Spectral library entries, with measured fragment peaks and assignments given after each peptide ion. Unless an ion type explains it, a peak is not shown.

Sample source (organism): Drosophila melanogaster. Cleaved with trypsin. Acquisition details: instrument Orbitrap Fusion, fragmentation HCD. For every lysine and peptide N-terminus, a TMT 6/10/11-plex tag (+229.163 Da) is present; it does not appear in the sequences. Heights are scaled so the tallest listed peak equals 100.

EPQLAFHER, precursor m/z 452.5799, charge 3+
120.081/21 <immonium F>
158.093/3 <y(1)-NH3>
175.119/32 <y(1)>
198.124/1 <internal PQ-CO>
221.114/20 <y(3)++>
226.119/8 <internal PQ>
230.171/20 <intact tag>
239.114/4 <internal HE-CO>
249.099/3 <internal HE-H2O>
257.140/6 <internal FH-CO>
267.109/11 <internal HE>
285.135/19 <internal FH>
286.151/1 <y(2)-H2O>
287.135/4 <y(2)-NH3>
294.648/6 <y(4)++>
304.162/17 <y(2)>
330.167/2 <y(5)++>
331.218/18 <a(1)>
339.203/2 <internal PQL>
356.173/10 <internal AFH>
359.213/100 <b(1)>
414.178/6 <internal FHE>
424.195/14 <y(3)-NH3>
441.221/32 <y(3)>
456.267/23 <b(2)>
485.215/3 <internal AFHE>
556.331/26 <a(3)>
571.264/6 <y(4)-NH3>
584.326/77 <b(3)>
588.290/40 <y(4)>
642.301/5 <y(5)-NH3>
659.328/39 <y(5)>
669.415/8 <a(4)>
680.383/4 <b(4)-NH3>
697.411/12 <b(4)>
740.453/1 <a(5)>
751.421/3 <b(5)-NH3>
755.385/1 <y(6)-NH3>
768.448/5 <b(5)>
772.413/12 <y(6)>
883.445/2 <y(7)-NH3>
Match probability: 99%